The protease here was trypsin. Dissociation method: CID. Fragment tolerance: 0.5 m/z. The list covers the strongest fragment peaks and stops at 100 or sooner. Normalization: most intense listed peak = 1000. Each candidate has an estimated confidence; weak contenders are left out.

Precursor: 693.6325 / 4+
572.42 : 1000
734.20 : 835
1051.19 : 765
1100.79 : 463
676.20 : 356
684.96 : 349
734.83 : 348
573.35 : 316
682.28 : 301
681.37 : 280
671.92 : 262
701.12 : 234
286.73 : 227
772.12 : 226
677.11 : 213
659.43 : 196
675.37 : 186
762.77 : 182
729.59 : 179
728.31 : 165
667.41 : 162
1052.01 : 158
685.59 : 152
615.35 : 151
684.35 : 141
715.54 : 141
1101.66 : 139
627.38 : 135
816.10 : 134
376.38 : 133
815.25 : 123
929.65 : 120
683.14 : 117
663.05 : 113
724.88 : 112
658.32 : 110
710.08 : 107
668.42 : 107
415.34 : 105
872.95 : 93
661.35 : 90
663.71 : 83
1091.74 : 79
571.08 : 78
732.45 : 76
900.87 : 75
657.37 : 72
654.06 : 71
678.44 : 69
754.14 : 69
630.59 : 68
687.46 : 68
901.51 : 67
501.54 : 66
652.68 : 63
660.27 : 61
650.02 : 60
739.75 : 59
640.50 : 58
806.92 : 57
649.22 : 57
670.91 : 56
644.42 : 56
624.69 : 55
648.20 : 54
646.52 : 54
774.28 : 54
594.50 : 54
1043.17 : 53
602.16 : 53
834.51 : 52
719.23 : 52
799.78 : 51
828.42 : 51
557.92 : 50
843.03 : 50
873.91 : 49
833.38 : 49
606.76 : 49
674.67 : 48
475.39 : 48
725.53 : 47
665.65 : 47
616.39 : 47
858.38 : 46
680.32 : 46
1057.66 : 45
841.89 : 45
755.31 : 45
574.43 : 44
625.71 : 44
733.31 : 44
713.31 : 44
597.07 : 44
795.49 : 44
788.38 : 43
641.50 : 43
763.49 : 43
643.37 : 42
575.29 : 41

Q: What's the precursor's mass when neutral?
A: The neutral mass is 2770.501 Da, from (m/z − 1.00728) × 4.

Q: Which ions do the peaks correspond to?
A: y1 = 376.38, y2 = 475.39, y3 = 572.42, y3++ = 286.73, b14++ = 872.95, b15++ = 929.65, b17++ = 1051.19, b18++ = 1100.79, b4-NH3 = 684.35, b9++ or y9++ = 615.35, b10-H2O++ or y10-H2O++ = 663.05, y10++ or b10++ = 671.92, y11++ or b11++ = 715.54, y12++ or b12++ = 772.12, y3 iso1 = 573.35

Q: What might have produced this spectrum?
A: DK(tmt)LDGNELDLSLSDLNEVPVK(tmt)
Conf.: 99%
Not ruled out: nothing close